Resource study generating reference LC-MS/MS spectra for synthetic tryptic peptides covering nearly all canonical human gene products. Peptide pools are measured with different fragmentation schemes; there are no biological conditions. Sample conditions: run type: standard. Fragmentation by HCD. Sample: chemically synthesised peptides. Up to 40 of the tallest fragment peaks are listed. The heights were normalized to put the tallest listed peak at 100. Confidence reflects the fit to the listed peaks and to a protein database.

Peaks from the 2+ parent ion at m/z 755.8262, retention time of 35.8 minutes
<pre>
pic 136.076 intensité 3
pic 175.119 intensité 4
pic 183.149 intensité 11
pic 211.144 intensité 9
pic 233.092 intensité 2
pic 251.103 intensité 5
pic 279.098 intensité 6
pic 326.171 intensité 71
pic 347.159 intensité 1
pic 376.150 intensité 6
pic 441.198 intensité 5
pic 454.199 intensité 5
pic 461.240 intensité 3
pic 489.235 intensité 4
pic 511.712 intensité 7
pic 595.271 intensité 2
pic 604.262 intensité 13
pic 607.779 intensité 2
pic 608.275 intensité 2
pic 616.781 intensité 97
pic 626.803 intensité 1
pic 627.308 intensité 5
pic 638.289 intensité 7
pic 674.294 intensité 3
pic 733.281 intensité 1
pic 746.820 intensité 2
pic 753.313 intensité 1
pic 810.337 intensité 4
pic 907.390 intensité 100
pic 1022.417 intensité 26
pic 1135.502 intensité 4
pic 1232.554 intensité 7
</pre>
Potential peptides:
1. YDPLDPGDSNFDR: 0.99
Chemical formula: C65H91N17O25
Error: +0.4 ppm
Bonds covered: 9 of 12
Precursor neutral mass: 1509.638 Da
Fragment matches: immonium Y (136.076), y1 (175.119), PL-CO internal (183.149), PL internal (211.144), a2 (251.103), b2 (279.098), DPL internal (326.171), b3 (376.150), DPLD internal (441.198), y8^2 (454.199), a4 (461.240), b4 (489.235), y9^2 (511.712), PLDPGD internal (595.271), b5 (604.262), y11-H2O^2 (607.779), y11-H2O^2 M+1 (608.275), y11^2 (616.781), y5 (638.289), y12^2 (674.294), p-H2O^2 (746.820), y6 (753.313), y7 (810.337), y8 (907.390), y9 (1022.417), y10 (1135.502), y11 (1232.554)